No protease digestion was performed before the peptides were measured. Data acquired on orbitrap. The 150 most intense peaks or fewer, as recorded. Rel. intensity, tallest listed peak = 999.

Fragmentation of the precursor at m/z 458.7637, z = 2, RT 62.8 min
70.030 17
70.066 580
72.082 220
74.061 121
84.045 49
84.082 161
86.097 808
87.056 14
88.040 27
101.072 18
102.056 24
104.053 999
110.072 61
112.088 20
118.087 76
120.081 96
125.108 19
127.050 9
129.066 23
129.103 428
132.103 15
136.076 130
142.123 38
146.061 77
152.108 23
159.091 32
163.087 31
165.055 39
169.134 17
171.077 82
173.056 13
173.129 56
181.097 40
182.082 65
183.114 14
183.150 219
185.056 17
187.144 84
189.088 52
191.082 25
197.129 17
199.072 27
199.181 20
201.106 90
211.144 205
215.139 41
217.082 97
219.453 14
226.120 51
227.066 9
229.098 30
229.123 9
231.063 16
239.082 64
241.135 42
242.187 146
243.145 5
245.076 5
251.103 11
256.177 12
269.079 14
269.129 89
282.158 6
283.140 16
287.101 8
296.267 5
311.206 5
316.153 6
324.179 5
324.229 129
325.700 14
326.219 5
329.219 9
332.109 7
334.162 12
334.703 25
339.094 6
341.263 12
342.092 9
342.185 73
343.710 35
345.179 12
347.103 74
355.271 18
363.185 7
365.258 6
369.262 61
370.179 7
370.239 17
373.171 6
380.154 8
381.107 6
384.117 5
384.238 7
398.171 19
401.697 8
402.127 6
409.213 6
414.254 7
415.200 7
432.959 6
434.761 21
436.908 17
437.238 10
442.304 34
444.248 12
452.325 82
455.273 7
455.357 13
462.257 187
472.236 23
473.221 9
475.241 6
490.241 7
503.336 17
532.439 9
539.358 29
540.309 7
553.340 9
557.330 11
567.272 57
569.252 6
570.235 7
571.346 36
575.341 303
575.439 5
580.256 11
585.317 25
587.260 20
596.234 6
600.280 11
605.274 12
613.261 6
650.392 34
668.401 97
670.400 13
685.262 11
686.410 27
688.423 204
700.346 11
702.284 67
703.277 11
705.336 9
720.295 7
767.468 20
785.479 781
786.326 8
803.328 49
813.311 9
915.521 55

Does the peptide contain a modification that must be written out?
No modification to report.

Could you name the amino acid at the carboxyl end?
Valine, i.e. V.

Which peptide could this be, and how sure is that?
MPLLKSEV
Posterior probability: 0.99

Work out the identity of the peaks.
immonium P at 70.066, immonium V at 72.082, immonium E-H2O at 84.045, immonium K-NH3 at 84.082, immonium L/I at 86.097, immonium E at 102.056, immonium M at 104.053, y1 at 118.087, internal PL-CO at 183.150, internal SE-CO at 189.088, internal SE-H2O at 199.072, a2 at 201.106, internal PL at 211.144, internal SE at 217.082, b2 at 229.098, internal LK at 242.187, internal LKS-H2O at 311.206, y3-H2O at 316.153, internal PLL at 324.229, internal LKS at 329.219, y3 at 334.162, b3 at 342.185, internal KSE at 345.179, internal LLK at 355.271, y7-H2O++ at 384.238, internal LLKS at 442.304, y4-H2O at 444.248, internal PLLK at 452.325, b4 at 455.273, y4 at 462.257, internal PLLKS at 539.358, y5-H2O at 557.330, y5 at 575.341, internal PLLKSE at 668.401, b6 at 670.400, y6 at 688.423, y7-H2O at 767.468, y7 at 785.479

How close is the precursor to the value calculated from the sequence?
We calculate m/z 458.7622, so the error is +3.2 ppm.

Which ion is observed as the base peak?
The signal at m/z 104.053 is annotated immonium M: the immonium ion of methionine.

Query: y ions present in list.
y1, y3, y4, y5, y6 and y7.